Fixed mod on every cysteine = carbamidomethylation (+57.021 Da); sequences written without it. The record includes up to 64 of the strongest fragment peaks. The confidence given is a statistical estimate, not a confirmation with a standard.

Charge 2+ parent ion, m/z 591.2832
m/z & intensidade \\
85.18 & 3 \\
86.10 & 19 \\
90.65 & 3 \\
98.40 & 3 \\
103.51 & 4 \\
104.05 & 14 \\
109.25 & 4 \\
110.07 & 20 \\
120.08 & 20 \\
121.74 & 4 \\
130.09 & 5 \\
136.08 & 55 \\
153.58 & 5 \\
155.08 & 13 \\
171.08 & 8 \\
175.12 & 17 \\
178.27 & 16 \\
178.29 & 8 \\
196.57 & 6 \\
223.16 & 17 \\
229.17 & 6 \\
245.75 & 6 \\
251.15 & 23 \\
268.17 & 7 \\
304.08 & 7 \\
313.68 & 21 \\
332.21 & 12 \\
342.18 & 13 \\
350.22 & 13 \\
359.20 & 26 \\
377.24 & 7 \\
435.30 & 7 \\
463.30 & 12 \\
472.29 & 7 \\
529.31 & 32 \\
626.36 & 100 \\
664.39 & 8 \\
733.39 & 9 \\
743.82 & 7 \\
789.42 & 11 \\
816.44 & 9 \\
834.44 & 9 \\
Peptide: GSTM[+15.9949]YPGLPSR [0.99]
Modifications: oxidation on M4
Elemental formula: C50H80N14O17S
Calculated monoisotopic mass: 1180.5547 Da
Bonds covered: 6 of 10
Protein match: Actin-related protein 2 (ACTR2, P61160)
Residues: 306-316
Taxon: Homo sapiens
Ions assigned: immonium L/I 86.10; immonium M 104.05; immonium Y 136.08; int PG 155.08; y1 175.12; int PGL 268.17; y6^2 313.68; y3-NH3 342.18; y3 359.20; y4 472.29; y5 529.31; y6 626.36; y7 789.42

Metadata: Taxon: Homo sapiens. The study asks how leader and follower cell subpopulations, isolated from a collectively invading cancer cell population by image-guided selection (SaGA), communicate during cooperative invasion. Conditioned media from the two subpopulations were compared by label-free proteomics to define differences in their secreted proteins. Recorded for this sample: material: conditioned medium; strain: leader subpopulation. Digestion protease: trypsin. Peptides were fragmented with HCD and the spectra were recorded on Thermo Orbitrap Fusion Lumos Tribrid.